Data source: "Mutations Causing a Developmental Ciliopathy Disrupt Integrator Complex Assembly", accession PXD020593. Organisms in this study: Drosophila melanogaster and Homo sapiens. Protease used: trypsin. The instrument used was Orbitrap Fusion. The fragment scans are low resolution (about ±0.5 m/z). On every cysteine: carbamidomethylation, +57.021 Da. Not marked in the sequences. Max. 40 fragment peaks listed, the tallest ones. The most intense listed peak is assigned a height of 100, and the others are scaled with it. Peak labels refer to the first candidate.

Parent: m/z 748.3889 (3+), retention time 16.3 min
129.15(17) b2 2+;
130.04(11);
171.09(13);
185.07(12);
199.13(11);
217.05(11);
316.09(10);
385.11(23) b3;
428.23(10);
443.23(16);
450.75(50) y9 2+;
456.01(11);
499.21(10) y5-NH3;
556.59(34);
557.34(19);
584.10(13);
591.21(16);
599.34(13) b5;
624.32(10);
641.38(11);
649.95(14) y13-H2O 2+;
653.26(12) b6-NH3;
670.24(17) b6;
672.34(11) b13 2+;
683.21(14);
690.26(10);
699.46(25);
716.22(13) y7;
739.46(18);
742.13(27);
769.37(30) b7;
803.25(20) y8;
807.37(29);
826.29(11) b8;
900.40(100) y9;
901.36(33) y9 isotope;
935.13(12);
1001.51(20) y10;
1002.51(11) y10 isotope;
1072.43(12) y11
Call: KQQLTAVGTN[Deamidated]EATPSAEQAVAK (prob. 0.90)
Modifications: deamidation on N10 | Chemical formula: C94H159N27O36 | Precursor error: +0.3 ppm | Bonds covered: 11 of 21 | Taxon: Drosophila melanogaster | Neutral mass: 2242.145 Da